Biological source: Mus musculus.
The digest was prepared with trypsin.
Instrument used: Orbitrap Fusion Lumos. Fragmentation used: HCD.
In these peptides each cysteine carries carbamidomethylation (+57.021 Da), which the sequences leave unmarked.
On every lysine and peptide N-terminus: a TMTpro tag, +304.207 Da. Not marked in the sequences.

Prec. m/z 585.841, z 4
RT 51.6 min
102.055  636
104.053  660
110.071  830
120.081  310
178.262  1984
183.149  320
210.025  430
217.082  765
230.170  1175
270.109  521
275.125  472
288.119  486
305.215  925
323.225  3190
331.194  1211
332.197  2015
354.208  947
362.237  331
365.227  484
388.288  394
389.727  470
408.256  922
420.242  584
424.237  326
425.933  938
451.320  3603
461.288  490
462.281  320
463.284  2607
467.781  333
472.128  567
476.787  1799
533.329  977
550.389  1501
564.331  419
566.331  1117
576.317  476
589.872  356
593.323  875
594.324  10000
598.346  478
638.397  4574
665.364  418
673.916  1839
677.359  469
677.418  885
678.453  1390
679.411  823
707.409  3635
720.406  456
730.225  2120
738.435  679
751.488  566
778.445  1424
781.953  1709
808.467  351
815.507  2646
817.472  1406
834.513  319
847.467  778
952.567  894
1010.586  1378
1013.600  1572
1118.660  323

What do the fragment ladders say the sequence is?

The precursor is at m/z 585.841, its charge is 4+, and its neutral mass is 2339.335 Da.

y series, read from the C-terminus, beginning at water plus a proton (19.018):
y1 451.320: +432.302 = K(+304.21)
y2 550.389: +99.069 = V
y3 678.453: +128.064 = Q
y4 815.507: +137.054 = H
y5 952.567: +137.060 = H
The whole peptide (MH+) lies 1387.78 above the last y ion, matching an unread stretch

b-ion series, N-terminus onward, starting at 1.007 (a proton):
b1 362.237: +361.230 = G with the terminal +304.21
b2 463.284: +101.047 = T
b3 594.324: +131.040 = M
b4 707.409: +113.085 = L/I
b5 778.445: +71.036 = A

b 778.445 plus y 952.567 differs from the neutral mass plus two protons by 610.34 = an unread stretch

These singly charged ions give only part of the sequence: GTMLA<gap 610.34>HHQVK. Read L as L or I.

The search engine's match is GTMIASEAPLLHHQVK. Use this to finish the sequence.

SEAPLL weighs 610.333, for the gap of 610.34.
The peptide's calculated mass is 2339.328 Da.

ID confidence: 0.99
Assigned peaks:
mz,ion
102.055,Imm-E
104.053,Imm-M
110.071,Imm-H
217.082,int SE
270.109,int ASE-H2O
275.125,int HH
288.119,int ASE
305.215,tag ion
362.237,b1+
408.256,y4++
425.933,y8+++
451.320,y1+
461.288,int PLLH
463.284,b2+
476.787,y5++
533.329,y6++
550.389,y2+
566.331,a3+
576.317,b3-H2O+
589.872,y7++
594.324,b3+
598.346,int PLLHH
638.397,y8++
673.916,y9++
678.453,y3+
679.411,a4+
707.409,b4+
738.435,y10++
778.445,b5+
781.953,y11++
808.467,y12-H2O++
815.507,y4+
817.472,y12++
847.467,b6-H2O+
952.567,y5+